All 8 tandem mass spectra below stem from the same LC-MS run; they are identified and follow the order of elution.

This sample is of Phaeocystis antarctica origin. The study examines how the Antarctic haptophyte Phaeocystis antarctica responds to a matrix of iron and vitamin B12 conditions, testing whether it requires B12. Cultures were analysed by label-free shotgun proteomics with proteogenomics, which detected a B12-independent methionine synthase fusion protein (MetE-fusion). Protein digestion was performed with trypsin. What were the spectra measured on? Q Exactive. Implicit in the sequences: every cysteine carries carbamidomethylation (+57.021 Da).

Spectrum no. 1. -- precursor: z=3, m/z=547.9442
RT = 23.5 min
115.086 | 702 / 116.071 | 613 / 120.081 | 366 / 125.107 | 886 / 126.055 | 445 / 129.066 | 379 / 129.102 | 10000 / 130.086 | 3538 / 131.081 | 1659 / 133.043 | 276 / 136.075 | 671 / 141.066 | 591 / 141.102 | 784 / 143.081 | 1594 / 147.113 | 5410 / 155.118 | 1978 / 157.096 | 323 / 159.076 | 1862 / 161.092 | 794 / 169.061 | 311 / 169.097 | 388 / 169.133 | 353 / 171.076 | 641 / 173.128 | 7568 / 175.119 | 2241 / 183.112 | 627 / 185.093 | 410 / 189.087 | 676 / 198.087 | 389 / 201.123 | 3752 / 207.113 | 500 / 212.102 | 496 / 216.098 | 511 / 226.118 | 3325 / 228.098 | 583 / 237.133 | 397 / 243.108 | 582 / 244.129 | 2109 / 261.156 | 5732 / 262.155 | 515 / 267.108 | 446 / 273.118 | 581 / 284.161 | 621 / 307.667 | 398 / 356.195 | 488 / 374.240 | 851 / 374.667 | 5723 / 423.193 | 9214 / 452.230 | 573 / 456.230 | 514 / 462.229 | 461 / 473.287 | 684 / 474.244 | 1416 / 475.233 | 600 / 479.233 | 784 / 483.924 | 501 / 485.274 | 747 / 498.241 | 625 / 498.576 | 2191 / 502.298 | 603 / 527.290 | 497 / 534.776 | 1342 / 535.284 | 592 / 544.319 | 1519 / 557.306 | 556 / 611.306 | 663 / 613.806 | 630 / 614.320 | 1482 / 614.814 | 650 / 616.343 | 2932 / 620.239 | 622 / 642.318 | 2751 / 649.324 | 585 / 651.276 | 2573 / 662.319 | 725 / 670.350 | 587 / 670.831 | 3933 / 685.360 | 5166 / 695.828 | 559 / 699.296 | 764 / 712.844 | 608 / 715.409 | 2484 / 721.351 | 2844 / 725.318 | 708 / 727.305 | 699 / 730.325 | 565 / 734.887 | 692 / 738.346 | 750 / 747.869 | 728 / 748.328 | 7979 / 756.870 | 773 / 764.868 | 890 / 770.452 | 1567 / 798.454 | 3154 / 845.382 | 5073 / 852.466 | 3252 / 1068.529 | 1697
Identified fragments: 129.102 -> y1-H2O, 130.086 -> y1-NH3, 131.081 -> y2^2, 147.113 -> y1, 173.128 -> a2, 183.112 -> b2-H2O, 198.087 -> internal-TGG-H2O, 201.123 -> b2, 216.098 -> internal-TGG, 244.129 -> y2-NH3, 261.156 -> y2, 273.118 -> internal-TGGG, 284.161 -> b3-H2O, 356.195 -> internal-NQL, 374.240 -> y3, 479.233 -> internal-HVNQ, 485.274 -> y4-NH3, 502.298 -> y4, 534.776 -> y9^2, 613.806 -> y11^2, 616.343 -> y5, 642.318 -> y12^2, 662.319 -> y13-NH3^2, 670.831 -> y13^2, 712.844 -> y14-NH3^2, 715.409 -> y6, 721.351 -> y14^2, 764.868 -> y15^2, 852.466 -> y7
Peptide candidates:
#1 LSTGGGTSEHVNQLNK (prob. 99%)

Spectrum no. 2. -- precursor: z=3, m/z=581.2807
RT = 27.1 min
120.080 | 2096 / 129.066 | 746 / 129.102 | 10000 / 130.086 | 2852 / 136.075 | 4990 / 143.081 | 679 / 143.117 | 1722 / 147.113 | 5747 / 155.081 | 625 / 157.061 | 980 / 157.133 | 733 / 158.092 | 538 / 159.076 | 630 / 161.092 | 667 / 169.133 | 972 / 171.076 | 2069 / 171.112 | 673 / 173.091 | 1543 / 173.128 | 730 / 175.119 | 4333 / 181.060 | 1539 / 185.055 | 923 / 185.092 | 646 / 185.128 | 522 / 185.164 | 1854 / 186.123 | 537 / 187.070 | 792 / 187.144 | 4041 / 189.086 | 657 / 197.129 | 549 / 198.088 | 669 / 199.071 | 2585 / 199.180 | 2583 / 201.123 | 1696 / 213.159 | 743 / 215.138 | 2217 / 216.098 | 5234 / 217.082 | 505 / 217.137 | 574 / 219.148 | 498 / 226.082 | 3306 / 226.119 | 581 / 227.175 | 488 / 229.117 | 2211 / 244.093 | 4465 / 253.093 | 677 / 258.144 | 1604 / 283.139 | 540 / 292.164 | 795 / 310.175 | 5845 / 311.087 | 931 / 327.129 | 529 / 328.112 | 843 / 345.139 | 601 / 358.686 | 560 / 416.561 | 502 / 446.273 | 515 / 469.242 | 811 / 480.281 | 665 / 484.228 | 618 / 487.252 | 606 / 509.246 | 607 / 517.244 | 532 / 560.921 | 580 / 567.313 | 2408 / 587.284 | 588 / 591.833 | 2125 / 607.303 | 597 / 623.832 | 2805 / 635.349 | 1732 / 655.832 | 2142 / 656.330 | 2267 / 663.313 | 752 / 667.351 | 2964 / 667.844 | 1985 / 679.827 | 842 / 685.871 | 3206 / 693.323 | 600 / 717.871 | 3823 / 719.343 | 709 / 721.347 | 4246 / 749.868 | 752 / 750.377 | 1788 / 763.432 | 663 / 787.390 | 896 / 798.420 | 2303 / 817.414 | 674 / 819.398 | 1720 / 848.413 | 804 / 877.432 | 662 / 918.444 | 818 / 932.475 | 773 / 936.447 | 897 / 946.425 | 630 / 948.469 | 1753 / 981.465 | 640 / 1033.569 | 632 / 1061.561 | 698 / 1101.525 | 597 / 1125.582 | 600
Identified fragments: 129.102 -> y1-H2O, 130.086 -> y1-NH3, 136.075 -> immonium Y, 147.113 -> y1, 216.098 -> a2, 226.082 -> b2-H2O, 244.093 -> b2, 258.144 -> internal-SGI, 292.164 -> y2-H2O, 310.175 -> y2, 327.129 -> b3-H2O, 328.112 -> b3-NH3, 345.139 -> b3, 480.281 -> y4, 567.313 -> y5, 607.303 -> y10^2, 623.832 -> y11-CH4SO^2, 655.832 -> y11^2, 656.330 -> y11^2+i, 717.871 -> y13-CH4SO^2, 749.868 -> y13^2, 763.432 -> y7
Peptide candidates:
#1 NETSPM(ox)RM(ox)PVSGIYK (prob. 99%)

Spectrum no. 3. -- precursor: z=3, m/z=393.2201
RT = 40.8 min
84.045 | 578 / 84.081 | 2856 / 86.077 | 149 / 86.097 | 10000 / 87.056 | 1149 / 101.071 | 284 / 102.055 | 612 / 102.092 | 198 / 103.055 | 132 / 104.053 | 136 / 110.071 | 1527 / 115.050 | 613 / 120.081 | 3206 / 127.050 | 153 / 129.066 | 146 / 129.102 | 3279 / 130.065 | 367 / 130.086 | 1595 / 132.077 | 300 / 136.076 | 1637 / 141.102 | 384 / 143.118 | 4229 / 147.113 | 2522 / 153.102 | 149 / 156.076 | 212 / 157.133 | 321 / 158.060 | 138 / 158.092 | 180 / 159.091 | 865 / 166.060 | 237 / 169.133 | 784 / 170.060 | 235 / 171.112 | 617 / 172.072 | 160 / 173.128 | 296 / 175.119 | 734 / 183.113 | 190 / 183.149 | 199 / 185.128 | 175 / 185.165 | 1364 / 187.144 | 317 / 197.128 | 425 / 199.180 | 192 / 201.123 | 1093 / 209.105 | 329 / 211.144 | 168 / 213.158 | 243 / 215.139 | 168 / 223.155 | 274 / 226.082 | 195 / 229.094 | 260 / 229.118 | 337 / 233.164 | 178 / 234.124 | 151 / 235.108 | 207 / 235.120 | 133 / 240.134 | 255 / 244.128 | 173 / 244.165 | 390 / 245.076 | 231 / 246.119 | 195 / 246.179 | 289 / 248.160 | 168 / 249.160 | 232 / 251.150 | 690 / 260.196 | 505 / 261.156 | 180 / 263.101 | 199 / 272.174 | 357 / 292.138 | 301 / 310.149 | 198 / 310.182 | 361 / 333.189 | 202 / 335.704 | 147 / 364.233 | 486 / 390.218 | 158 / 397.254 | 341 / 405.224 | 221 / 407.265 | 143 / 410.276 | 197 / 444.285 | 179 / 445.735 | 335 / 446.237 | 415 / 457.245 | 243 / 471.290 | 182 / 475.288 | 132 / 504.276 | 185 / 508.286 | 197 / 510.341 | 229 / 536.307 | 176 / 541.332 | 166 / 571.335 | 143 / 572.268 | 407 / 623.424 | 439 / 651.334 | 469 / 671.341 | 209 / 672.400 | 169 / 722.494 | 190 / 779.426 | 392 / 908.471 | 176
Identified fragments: 84.045 -> immonium E-H2O, 84.081 -> immonium K-NH3, 86.097 -> immonium L/I, 102.055 -> immonium E, 120.081 -> immonium F, 129.102 -> y1-H2O, 130.086 -> y1-NH3, 143.118 -> a2, 147.113 -> y1, 153.102 -> b2-H2O, 171.112 -> b2, 185.165 -> internal-LV-CO, 201.123 -> internal-VE-CO, 213.158 -> internal-LV, 229.118 -> internal-VE, 244.128 -> internal-KD, 245.076 -> internal-DE, 260.196 -> y2, 390.218 -> y6^2, 407.265 -> y3, 445.735 -> y7-H2O^2, 504.276 -> y8^2, 536.307 -> y4, 651.334 -> y5, 779.426 -> y6, 908.471 -> y7
Peptide candidates:
#1 GLVEKDEFIK (prob. 99%)

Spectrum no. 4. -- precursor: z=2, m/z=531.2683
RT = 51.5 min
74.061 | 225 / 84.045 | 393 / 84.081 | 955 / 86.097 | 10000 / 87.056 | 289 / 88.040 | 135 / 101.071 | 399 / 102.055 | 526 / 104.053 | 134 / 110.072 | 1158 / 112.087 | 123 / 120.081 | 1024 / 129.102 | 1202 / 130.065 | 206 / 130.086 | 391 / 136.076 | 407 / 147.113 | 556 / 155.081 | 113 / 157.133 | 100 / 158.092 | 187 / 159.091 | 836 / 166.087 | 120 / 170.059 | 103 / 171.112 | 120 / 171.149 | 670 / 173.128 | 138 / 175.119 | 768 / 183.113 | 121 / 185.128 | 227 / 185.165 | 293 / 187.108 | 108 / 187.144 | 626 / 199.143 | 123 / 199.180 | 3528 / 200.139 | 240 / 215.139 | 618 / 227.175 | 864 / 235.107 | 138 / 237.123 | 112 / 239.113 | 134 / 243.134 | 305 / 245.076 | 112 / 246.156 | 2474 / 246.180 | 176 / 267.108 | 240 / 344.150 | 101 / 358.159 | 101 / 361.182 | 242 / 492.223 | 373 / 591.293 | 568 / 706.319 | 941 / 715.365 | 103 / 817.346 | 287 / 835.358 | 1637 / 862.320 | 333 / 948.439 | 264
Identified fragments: 84.045 -> immonium E-H2O, 86.097 -> immonium L/I, 88.040 -> immonium D, 102.055 -> immonium E, 104.053 -> immonium M, 112.087 -> immonium R-NH3, 158.092 -> y1-NH3, 175.119 -> y1, 199.180 -> a2, 215.139 -> internal-LE-CO, 227.175 -> b2, 243.134 -> internal-LE, 245.076 -> internal-ED, 246.156 -> y2, 358.159 -> internal-LED, 361.182 -> y3, 492.223 -> y4, 591.293 -> y5, 706.319 -> y6, 817.346 -> y7-H2O, 835.358 -> y7, 948.439 -> y8
Peptide candidates:
#1 LLEDVMDAR (prob. 99%)

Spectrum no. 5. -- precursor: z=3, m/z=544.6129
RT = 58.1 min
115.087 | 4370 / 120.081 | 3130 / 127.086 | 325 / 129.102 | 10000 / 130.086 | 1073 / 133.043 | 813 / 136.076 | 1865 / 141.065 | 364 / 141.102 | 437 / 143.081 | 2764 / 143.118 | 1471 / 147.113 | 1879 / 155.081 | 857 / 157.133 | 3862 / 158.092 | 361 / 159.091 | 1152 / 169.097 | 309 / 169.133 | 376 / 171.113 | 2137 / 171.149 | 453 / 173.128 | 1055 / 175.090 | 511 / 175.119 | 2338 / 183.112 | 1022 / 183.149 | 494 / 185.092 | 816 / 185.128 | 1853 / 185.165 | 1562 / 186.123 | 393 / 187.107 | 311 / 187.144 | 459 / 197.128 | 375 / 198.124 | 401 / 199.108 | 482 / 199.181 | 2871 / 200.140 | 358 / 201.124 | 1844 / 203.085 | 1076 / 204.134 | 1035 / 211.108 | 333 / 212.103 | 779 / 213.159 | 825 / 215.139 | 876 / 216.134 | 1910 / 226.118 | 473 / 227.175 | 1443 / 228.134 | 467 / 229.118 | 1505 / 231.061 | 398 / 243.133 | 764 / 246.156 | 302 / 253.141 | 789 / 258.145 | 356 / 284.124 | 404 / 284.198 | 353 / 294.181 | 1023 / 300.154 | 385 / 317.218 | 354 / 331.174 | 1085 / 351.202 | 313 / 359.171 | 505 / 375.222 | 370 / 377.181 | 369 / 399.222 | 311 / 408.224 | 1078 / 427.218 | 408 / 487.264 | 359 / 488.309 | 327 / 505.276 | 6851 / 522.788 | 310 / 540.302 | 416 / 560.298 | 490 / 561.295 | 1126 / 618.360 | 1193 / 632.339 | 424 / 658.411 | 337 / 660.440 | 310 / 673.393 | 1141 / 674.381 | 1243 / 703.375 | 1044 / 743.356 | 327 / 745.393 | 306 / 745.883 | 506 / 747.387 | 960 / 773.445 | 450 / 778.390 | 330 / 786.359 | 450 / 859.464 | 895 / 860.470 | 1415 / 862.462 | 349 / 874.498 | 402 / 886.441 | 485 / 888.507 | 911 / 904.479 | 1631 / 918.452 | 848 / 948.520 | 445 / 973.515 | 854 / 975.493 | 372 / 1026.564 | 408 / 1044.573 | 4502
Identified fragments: 115.087 -> a2, 120.081 -> immonium F, 129.102 -> y1-H2O, 130.086 -> y1-NH3, 143.081 -> b2, 147.113 -> y1, 212.103 -> internal-PGG, 253.141 -> y5^2, 294.181 -> y2, 351.202 -> y3, 359.171 -> internal-PGGF, 408.224 -> y4, 427.218 -> internal-PSLE, 505.276 -> y5, 522.788 -> y10^2, 540.302 -> internal-PSLEL, 618.360 -> y6, 1026.564 -> y10-H2O, 1044.573 -> y10
Peptide candidates:
#1 AADDSKPSLELPGGFK (prob. 99%)

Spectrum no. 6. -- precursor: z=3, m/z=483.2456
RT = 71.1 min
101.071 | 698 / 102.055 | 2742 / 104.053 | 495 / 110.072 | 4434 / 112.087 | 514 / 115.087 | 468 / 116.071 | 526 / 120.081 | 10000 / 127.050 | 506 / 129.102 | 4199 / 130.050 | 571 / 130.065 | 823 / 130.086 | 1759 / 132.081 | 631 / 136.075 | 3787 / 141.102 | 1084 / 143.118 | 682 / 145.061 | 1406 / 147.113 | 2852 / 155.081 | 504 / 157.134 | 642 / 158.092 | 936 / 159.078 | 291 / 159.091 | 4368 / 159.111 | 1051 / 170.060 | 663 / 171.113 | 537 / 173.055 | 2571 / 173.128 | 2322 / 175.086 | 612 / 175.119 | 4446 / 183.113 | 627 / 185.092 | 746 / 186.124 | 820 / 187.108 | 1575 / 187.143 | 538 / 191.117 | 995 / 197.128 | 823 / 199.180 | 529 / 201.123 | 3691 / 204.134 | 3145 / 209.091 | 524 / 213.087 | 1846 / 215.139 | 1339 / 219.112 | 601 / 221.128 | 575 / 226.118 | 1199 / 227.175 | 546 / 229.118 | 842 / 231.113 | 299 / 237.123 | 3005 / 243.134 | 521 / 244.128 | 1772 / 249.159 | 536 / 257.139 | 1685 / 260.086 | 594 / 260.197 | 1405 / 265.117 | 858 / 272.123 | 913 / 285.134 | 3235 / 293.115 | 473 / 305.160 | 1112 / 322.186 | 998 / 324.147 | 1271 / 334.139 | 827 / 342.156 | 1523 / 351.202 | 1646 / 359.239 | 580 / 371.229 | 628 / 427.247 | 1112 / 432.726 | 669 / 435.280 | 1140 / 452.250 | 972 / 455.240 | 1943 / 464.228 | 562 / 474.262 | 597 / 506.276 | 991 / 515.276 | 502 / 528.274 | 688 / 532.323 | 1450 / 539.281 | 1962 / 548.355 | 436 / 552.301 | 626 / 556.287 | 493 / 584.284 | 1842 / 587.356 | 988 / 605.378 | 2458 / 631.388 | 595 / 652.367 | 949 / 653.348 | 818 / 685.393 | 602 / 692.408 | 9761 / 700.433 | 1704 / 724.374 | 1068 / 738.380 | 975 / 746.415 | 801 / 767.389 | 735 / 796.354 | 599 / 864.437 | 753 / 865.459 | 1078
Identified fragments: 102.055 -> immonium E, 110.072 -> immonium H, 120.081 -> immonium F, 129.102 -> y1-H2O, 130.086 -> y1-NH3, 147.113 -> y1, 186.124 -> y2-H2O, 187.108 -> y2-NH3, 204.134 -> y2, 257.139 -> a2, 285.134 -> b2, 324.147 -> b3-H2O, 342.156 -> b3, 351.202 -> y3, 427.247 -> a4, 432.726 -> y8^2, 452.250 -> y4, 455.240 -> b4, 539.281 -> y5, 556.287 -> a5, 584.284 -> b5, 652.367 -> y6, 767.389 -> y7, 796.354 -> b7, 864.437 -> y8
Peptide candidates:
#1 HFGIEPDLSTFGK (prob. 99%)

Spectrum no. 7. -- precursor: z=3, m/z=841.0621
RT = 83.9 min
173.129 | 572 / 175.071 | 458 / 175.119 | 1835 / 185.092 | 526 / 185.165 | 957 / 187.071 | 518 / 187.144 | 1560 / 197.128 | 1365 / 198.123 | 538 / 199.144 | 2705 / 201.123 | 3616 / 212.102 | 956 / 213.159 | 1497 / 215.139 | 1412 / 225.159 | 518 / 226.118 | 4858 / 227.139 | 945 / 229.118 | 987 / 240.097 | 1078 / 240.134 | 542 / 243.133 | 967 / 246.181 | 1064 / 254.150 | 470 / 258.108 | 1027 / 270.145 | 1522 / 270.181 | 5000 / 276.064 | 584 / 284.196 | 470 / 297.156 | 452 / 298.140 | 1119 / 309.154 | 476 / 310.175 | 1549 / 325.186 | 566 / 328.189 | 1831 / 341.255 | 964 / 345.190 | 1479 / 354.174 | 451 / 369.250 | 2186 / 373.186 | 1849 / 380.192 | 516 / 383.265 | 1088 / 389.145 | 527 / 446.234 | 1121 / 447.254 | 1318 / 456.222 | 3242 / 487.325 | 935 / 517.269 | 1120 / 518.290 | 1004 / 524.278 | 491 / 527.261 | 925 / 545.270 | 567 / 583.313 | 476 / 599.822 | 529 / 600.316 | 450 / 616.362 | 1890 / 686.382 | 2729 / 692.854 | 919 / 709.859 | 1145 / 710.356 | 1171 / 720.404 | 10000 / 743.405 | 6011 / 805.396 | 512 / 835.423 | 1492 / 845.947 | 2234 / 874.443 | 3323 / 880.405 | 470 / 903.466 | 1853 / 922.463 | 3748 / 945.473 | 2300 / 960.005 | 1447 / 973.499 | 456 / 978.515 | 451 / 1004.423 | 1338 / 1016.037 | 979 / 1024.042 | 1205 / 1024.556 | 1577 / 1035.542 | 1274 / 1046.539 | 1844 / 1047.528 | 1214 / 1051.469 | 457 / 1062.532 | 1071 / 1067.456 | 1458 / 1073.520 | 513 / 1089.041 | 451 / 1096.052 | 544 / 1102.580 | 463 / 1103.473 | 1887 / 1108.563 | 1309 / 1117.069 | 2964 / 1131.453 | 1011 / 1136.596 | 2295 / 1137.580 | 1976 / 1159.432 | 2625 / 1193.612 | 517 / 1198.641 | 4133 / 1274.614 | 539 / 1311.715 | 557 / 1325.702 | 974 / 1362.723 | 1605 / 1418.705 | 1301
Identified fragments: 201.123 -> y2-NH3, 215.139 -> a2, 226.118 -> internal-PGA, 240.134 -> internal-PAA, 243.133 -> b2, 254.150 -> internal-VPG, 297.156 -> internal-GPAA, 325.186 -> internal-AVPG, 373.186 -> internal-PGAF, 447.254 -> y5, 518.290 -> y6, 545.270 -> internal-PGAFTA, 686.382 -> y8, 709.859 -> y16^2, 710.356 -> y16^2+i, 743.405 -> y9, 874.443 -> y10, 922.463 -> y20-H2O^2, 945.473 -> y11, 1004.423 -> b8, 1046.539 -> y12, 1103.473 -> b9, 1193.612 -> y13, 1418.705 -> y16
Peptide candidates:
#1 LEEQCSWAVPGAFTAMGPAAGTAAK (prob. 90%)

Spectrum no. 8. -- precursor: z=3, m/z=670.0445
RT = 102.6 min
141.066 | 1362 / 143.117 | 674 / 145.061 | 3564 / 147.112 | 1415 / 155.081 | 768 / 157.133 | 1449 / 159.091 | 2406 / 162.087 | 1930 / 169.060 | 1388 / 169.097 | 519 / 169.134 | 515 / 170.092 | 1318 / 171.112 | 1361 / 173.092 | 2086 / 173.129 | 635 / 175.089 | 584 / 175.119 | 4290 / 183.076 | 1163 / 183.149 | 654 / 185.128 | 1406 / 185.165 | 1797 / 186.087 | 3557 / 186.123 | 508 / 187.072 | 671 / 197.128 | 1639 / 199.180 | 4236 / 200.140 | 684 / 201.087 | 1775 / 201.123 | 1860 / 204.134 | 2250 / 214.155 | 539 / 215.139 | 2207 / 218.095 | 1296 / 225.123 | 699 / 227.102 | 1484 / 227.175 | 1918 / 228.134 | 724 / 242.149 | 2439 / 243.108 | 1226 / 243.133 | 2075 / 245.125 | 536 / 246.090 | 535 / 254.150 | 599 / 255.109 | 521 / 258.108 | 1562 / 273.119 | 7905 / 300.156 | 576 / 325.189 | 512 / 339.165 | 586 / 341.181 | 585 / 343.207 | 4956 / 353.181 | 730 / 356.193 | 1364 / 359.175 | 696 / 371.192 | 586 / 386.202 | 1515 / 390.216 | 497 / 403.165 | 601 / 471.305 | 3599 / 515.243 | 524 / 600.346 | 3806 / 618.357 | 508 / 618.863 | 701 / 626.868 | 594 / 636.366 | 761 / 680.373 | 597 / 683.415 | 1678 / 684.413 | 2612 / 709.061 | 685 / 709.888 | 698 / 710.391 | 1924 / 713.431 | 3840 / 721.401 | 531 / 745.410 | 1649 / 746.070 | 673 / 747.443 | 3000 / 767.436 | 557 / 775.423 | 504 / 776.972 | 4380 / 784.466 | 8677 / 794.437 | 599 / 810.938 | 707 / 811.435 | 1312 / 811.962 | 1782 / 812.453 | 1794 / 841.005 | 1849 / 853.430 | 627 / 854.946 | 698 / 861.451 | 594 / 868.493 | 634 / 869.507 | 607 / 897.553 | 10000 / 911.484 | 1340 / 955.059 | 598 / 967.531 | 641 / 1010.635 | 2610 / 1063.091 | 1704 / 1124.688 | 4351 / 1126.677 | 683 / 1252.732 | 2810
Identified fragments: 145.061 -> b2, 157.133 -> internal-AL-CO, 169.060 -> internal-EG-H2O, 169.097 -> internal-PA, 175.119 -> y1, 185.128 -> internal-AL, 186.087 -> internal-GQ, 187.072 -> internal-EG, 199.180 -> internal-LL-CO, 200.140 -> internal-NL-CO, 214.155 -> internal-QL-CO, 215.139 -> internal-LE-CO, 225.123 -> internal-LE-H2O, 227.175 -> internal-LL, 228.134 -> internal-NL, 242.149 -> internal-QL, 243.108 -> internal-QN, 243.133 -> internal-LE, 245.125 -> a3, 255.109 -> b3-H2O, 258.108 -> internal-EGA, 273.119 -> b3, 300.156 -> internal-LEG, 343.207 -> y3, 353.181 -> internal-QLE-H2O, 356.193 -> internal-LQN, 371.192 -> internal-QLE, 386.202 -> b4, 471.305 -> y4, 515.243 -> b5, 600.346 -> y5, 618.357 -> y11-NH3^2, 618.863 -> y11-NH3^2+i, 626.868 -> y11^2, 683.415 -> y12^2, 713.431 -> y6, 747.443 -> y14^2, 767.436 -> y7-NH3, 784.466 -> y7, 811.962 -> y15^2, 897.553 -> y8, 1010.635 -> y9, 1124.688 -> y10, 1252.732 -> y11
Peptide candidates:
#1 SGQLEGALQNLLALEKPAR (prob. 99%)